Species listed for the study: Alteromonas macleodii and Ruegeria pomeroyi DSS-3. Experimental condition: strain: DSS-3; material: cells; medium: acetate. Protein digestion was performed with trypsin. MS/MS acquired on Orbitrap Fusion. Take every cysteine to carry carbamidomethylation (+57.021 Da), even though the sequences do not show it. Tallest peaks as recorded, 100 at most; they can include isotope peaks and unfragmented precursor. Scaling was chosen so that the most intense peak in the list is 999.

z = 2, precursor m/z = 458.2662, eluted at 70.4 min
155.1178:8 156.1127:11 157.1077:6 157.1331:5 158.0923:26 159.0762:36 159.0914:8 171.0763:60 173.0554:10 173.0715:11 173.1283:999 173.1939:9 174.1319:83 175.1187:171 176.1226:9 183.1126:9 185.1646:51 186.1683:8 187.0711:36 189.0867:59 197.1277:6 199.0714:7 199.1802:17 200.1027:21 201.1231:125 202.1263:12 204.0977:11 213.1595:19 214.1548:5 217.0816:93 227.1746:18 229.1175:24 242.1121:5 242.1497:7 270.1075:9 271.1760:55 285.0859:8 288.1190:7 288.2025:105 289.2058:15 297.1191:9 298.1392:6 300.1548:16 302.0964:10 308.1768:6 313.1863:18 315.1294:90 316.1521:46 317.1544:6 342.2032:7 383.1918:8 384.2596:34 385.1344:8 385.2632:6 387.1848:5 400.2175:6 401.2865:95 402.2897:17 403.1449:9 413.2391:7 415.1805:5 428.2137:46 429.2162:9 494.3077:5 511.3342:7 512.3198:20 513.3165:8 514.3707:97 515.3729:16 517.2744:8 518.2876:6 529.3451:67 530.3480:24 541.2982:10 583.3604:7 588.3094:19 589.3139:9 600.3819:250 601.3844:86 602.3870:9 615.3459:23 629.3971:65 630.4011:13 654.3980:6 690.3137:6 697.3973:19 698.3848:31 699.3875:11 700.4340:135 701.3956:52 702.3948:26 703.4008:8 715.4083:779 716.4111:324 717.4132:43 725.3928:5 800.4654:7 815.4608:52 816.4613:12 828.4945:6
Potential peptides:
#1 SIDAQLLR (99%)
Chemical formula: C39H70N12O13 | Monoisotopic mass: 914.5185 Da | Share of listed intensity explained: 78% | Cleavages seen: 7 of 7 | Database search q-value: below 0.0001 | From protein: Glycine--tRNA ligase beta subunit (glyS, Q5LTQ5) | Residues whose order the peaks leave open: none
Annotation: y1 175.1187; y2 288.2025; y3 401.2865; y4 529.3451; y5 600.3819; y6 715.4083; y7 828.4945; b2 201.1231; b3 316.1521; b4 387.1848; y1-H2O 157.1077; y1-NH3 158.0923; y2-NH3 271.1760; y3-NH3 384.2596; y4-H2O 511.3342; y4-NH3 512.3198; y5-NH3 583.3604; y6-H2O 697.3973; y6-NH3 698.3848; b2-H2O 183.1126; b3-H2O 298.1392; a2 173.1283; internal DA-CO 159.0762; internal DA 187.0711; internal LL-CO 199.1802; internal AQ 200.1027; internal QL-CO 214.1548; internal LL 227.1746; internal ID 229.1175; internal QL 242.1497; internal IDA 300.1548; internal AQL 313.1863; internal DAQ 315.1294; internal IDAQ 428.2137; a2 iso1 174.1319; y1 iso1 176.1226; b2 iso1 202.1263; y2 iso1 289.2058; b3 iso1 317.1544; y3-NH3 iso1 385.2632; y3 iso1 402.2897; internal IDAQ iso1 429.2162; y4 iso1 530.3480; y5 iso1 601.3844; y5 iso2 602.3870; y6-NH3 iso1 699.3875; y6 iso1 716.4111; y6 iso2 717.4132
Likely also present: LVLANDLR (2+), giving b2 213.1595; y4 517.2744; y5 588.3094; y6 701.3956; y7 800.4654